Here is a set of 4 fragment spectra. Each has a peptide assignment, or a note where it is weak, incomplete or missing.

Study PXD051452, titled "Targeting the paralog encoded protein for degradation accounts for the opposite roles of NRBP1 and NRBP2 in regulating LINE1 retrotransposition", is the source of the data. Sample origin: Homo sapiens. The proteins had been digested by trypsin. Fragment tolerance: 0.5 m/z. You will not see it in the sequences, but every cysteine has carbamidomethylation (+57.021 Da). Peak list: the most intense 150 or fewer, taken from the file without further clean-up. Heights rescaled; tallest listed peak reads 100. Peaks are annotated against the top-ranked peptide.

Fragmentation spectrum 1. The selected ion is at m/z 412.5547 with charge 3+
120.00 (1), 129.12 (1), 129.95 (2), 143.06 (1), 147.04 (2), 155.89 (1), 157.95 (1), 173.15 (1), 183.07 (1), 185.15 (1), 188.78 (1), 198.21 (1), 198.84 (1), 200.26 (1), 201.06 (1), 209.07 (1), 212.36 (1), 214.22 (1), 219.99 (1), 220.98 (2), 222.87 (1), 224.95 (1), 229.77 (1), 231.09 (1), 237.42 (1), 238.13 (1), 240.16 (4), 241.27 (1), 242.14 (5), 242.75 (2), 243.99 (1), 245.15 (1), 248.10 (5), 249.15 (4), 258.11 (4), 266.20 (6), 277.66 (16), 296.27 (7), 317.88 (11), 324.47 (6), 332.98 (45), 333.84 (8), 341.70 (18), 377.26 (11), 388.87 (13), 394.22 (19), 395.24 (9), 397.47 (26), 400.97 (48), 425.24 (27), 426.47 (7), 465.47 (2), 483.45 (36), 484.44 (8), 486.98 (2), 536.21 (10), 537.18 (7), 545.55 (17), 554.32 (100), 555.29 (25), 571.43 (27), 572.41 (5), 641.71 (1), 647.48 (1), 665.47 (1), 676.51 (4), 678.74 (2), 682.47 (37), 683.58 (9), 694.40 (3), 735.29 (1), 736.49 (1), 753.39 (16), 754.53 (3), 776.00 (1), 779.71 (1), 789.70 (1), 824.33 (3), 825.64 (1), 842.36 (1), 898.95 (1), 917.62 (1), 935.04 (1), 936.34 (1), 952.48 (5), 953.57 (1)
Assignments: 147.04 [y1], 483.45 [y4], 242.14 [y4++], 296.27 [b2], 425.24 [b3], 753.39 [b6], 377.26 [b6++], 824.33 [b7], 952.48 [b8], 545.55 [b9++], 266.20 [y2-H2O], 394.22 [y3-H2O], 277.66 [y5++ or b4++], 341.70 [y6++ or b5++], 554.32 [y5 or b4], 682.47 [y6 or b5], 484.44 [y4 13C], 754.53 [b6 13C], 953.57 [b8 13C]
Match: (+26)-RLEEQAAQHK
Probability: 80%

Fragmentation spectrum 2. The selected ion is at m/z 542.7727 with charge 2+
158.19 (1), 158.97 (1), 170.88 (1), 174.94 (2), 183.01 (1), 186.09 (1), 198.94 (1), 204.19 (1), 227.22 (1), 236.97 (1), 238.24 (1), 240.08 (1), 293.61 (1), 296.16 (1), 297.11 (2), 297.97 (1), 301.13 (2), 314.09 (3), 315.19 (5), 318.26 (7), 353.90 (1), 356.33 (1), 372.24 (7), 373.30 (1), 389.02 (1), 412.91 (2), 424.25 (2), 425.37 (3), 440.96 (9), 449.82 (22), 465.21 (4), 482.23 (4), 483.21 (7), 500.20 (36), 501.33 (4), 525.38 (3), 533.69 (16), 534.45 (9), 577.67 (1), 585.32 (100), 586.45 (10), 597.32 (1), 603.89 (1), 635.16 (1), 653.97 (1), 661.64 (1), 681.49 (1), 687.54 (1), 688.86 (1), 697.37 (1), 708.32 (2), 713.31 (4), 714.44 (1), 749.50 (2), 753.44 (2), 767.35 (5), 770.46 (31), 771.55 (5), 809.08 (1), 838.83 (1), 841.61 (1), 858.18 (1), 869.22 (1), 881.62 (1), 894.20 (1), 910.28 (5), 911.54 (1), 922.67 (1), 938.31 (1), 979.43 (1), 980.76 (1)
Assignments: 318.26 [y2], 585.32 [y5], 713.31 [y6], 770.46 [y7], 449.82 [y8++], 315.19 [b3], 372.24 [b4], 500.20 [b5], 767.35 [b8], 910.28 [b9], 440.96 [y8-H2O++], 482.23 [b5-H2O], 483.21 [b5-NH3], 533.69 [p-H2O++], 373.30 [b4 13C], 501.33 [b5 13C], 586.45 [y5 13C], 714.44 [y6 13C], 771.55 [y7 13C]
Match: DAQGQPGLE(me)R
Probability: 90%

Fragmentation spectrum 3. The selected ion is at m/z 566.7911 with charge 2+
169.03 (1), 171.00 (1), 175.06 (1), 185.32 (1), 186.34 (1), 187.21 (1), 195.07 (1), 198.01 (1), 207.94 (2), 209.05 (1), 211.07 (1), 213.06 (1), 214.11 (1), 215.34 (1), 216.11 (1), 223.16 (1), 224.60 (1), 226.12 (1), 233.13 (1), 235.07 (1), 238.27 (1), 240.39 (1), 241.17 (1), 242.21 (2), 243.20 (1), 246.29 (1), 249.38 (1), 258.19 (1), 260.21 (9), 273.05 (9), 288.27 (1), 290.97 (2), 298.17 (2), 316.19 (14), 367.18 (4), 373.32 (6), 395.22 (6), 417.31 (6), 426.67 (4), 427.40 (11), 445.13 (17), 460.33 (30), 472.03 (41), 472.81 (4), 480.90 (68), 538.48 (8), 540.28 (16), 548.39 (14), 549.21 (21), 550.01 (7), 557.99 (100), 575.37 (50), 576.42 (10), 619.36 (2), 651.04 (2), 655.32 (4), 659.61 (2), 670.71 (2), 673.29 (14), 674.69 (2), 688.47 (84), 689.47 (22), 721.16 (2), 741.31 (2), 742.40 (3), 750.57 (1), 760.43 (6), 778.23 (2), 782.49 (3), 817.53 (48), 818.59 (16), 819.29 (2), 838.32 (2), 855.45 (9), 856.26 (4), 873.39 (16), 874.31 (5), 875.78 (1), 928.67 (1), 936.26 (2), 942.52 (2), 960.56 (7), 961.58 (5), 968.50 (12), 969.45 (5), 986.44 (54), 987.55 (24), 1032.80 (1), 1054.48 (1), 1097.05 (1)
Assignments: no assignments
Match: none found

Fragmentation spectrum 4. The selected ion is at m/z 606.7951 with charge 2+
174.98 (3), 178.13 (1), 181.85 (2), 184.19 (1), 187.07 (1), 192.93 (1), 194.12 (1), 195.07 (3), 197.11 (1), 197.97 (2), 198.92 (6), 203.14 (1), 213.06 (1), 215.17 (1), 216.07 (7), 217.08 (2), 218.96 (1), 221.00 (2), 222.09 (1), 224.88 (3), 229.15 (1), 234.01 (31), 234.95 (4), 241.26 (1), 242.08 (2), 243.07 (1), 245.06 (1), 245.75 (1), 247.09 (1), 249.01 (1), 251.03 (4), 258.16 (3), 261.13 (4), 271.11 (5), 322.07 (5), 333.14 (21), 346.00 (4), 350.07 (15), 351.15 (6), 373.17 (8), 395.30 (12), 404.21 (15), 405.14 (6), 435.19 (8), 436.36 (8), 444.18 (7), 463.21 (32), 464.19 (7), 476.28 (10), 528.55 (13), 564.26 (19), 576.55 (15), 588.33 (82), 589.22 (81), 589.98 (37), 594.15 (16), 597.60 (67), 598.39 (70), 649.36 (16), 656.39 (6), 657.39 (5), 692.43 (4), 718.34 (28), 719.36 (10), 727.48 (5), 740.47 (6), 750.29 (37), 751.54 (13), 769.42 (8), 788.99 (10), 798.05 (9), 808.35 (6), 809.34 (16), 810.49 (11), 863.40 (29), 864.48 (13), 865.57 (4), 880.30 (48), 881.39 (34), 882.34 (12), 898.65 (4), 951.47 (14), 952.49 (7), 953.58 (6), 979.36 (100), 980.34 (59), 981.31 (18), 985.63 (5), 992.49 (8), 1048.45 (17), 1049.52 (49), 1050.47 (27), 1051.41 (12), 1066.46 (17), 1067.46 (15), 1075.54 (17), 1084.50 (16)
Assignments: 234.01 [y2], 333.14 [y3], 404.21 [y4], 564.26 [y5], 750.29 [y6], 863.40 [y7], 992.49 [y8], 1049.52 [y9], 221.00 [b2], 350.07 [b3], 463.21 [b4], 649.36 [b5], 809.34 [b6], 880.30 [b7], 979.36 [b8], 1066.46 [b9], 216.07 [y2-H2O], 1048.45 [b9-H2O], 322.07 [a3], 435.19 [a4], 597.60 [p-H2O++], 405.14 [y4 13C], 464.19 [b4 13C], 810.49 [b6 13C], 864.48 [y7 13C], 881.39 [b7 13C], 980.34 [b8 13C], 1050.47 [y9 13C]
Match: (+26)-HGELWCAVSK
Probability: 85%